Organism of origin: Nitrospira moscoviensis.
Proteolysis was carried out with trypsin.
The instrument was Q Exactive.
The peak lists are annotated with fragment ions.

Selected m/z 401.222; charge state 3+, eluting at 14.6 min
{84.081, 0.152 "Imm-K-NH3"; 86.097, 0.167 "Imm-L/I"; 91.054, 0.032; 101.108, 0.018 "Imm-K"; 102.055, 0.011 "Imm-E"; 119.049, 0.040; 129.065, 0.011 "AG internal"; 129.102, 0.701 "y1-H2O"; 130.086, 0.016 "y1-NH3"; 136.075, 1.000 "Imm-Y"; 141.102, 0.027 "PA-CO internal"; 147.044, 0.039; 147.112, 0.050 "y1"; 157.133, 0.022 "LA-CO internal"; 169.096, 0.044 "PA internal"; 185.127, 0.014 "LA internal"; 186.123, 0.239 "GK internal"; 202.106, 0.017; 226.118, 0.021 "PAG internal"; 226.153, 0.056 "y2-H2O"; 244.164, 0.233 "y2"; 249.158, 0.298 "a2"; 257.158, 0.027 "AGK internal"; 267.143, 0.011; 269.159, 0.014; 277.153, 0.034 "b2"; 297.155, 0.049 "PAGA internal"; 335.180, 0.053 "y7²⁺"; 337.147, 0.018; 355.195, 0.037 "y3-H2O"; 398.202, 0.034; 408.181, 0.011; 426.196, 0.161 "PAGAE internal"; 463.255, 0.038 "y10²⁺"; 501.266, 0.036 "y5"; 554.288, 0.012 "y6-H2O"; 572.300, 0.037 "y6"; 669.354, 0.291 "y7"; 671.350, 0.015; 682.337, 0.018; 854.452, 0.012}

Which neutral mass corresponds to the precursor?
With 1.00728 as the proton mass, (m/z − 1.00728) × 3 = 1200.644 Da.

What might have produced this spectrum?
YLAGKPAGAEPK
Assignment confidence: almost certain

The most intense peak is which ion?
m/z 136.075 = Imm-Y; the immonium ion of tyrosine.

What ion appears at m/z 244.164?
The peak at m/z 244.164 comes from y2, that is, the last 2 residues (PK), charge 1+.